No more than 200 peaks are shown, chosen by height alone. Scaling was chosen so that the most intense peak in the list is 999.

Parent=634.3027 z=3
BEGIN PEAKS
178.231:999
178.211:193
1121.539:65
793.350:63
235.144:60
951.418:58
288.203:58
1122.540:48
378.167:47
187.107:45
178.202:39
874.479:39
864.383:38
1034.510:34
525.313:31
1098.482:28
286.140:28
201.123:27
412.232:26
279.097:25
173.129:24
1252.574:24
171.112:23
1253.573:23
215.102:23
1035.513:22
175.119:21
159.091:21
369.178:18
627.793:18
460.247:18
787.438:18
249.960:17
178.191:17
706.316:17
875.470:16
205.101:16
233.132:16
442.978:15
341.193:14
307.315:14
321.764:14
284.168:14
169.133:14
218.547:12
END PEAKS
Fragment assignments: y2+ 284.168, y3+ 341.193, y4+ 412.232, y5+ 525.313, y7+ 787.438, y8+ 874.479, y9+ 1034.510, y10+ 1121.539, y11+ 1252.574, b3+ 378.167, a2+ 235.144, y9+ 13C 1035.513, y10+ 13C 1122.540, y11+ 13C 1253.573
Peptide matches:
1) VYDVATMSC(+57.02)SYVLAGHK, probability 0.99
Calculated mass: 1899.8859 Da
Share of listed intensity explained: 19%
Residues whose order the peaks leave open: V1-D3, V4-T6, Y11-V12, H16-K17
Another precursor seems to contribute: GIFSASMDGDIR, 2+, precursor 634.80. Ions: b2+ 171.112, y1+ 175.119, y2+ 288.203, y4+ 460.247, y6+ 706.316, y7+ 793.350, y8+ 864.383, y9+ 951.418, y10+ 1098.482

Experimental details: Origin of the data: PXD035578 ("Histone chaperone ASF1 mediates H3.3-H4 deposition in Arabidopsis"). The specimen is from Arabidopsis thaliana. The study asks whether the Arabidopsis histone chaperone ASF1 works with the HIRA (H3.3) or CAF-1 (H3.1) deposition pathway. Immunoprecipitation-mass spectrometry of tagged ASF1A and ASF1B from inflorescences identified interacting proteins, alongside genetic, chromatin and transcriptomic analyses of asf1 mutants. Recorded for this sample: strain: Col-0; method: IP-MS, 140 min gradient, Orbitrap. Protease: trypsin. Fragmented using HCD.